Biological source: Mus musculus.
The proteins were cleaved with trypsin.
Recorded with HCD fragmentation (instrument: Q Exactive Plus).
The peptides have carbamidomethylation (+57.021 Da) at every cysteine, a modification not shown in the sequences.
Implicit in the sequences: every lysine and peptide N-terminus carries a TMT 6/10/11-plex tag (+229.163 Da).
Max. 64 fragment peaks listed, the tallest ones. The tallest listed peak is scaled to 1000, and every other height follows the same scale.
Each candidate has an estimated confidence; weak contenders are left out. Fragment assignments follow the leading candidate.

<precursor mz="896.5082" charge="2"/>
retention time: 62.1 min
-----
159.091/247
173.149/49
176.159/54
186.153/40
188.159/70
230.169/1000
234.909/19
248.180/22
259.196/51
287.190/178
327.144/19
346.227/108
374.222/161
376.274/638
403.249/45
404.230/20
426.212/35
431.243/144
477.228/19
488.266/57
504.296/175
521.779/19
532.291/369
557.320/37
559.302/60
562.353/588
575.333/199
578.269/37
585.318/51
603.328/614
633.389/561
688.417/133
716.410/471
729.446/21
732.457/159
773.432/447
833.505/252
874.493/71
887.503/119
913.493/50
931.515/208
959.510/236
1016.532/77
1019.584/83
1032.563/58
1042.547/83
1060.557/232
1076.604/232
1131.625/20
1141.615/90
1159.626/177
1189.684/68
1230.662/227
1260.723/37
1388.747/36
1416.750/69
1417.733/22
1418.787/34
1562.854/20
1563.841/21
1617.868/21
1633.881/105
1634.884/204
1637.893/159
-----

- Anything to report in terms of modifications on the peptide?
  No modifications to list.

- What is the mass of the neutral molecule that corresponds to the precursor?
  1791.002 Da; that is (m/z − 1.00728) times 2.

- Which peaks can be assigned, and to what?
  376.274 [y1 +K] | 562.353 [y2 +W] | 633.389 [y3 +A] | 732.457 [y4 +V] | 833.505 [y5 +T] | 1019.584 [y6 +W] | 1076.604 [y7 +G] | 1189.684 [y8 +L] | 1260.723 [y9 +A] | 1418.787 [y11 +GT] | 287.190 [b1 +G] | 374.222 [b2 +S] | 431.243 [b3 +G] | 532.291 [b4 +T] | 603.328 [b5 +A] | 716.410 [b6 +L] | 773.432 [b7 +G] | 959.510 [b8 +W] | 1060.557 [b9 +T] | 1159.626 [b10 +V] | 1230.662 [b11 +A] | 1416.750 [b12 +W] | 585.318 [b5-H2O] | 1042.547 [b9-H2O] | 1141.615 [b10-H2O] | 259.196 [a1] | 346.227 [a2] | 403.249 [a3] | 504.296 [a4] | 575.333 [a5] | 688.417 [a6] | 931.515 [a8] | 1032.563 [a9] | 1131.625 [a10] | 1388.747 [a12] | 887.503 [p-H2O^2] | 159.091 [imm W] | 230.169 [cleaved tag]

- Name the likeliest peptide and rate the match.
  1) GSGTALGWTVAWK | 99%